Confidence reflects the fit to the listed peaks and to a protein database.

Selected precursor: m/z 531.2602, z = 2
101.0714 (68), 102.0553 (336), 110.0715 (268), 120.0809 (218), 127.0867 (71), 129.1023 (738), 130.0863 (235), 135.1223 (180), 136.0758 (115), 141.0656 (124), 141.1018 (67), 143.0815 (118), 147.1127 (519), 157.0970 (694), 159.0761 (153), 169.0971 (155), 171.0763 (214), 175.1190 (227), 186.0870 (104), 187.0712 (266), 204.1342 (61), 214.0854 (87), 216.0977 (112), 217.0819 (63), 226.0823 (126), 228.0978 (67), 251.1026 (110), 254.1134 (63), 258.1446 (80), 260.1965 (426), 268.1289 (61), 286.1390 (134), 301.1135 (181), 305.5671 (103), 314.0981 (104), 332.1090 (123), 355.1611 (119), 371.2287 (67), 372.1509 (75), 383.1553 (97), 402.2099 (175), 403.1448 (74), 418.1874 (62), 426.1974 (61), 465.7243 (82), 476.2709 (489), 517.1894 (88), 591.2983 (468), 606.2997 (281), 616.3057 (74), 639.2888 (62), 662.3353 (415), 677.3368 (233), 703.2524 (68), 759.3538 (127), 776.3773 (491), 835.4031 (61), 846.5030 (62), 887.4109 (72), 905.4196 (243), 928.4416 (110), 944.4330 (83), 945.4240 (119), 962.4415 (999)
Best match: VGENADSQ(deam)IK
Assignment confidence: 0.98
PTMs: deamidation on Q8 | Matched intensity: 66% | Order not shown by the fragments: S7-Q8
Ion assignments: 962.4415 [y9]; 129.1023 [a2]; 157.0970 [b2]; 147.1127 [y1]; 776.3773 [y7]; 476.2709 [y4]; 591.2983 [y5]; 260.1965 [y2]; 662.3353 [y6]; 102.0553 [imm. E]; 187.0712 [int. GE]; 905.4196 [y8]; 130.0863 [y1-17]; 301.1135 [int. GEN]; 159.0761 [int. GE-28]; 286.1390 [b3]; 759.3538 [y7-17]; 332.1090 [int. DSQ(deam)]; 945.4240 [y9-17]; 186.0870 [int. NA]; 314.0981 [int. DSQ(deam)-18]; 383.1553 [b4-17]; 944.4330 [y9-18]; 258.1446 [a3]; 372.1509 [int. GENA]; 403.1448 [int. ADSQ(deam)]; 887.4109 [y8-18]; 371.2287 [y3-18]; 217.0819 [int. SQ(deam)]; 268.1289 [b3-18]

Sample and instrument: The biological material was derived from Mus musculus. Peptides were generated by digestion with trypsin. Fragmentation used: HCD.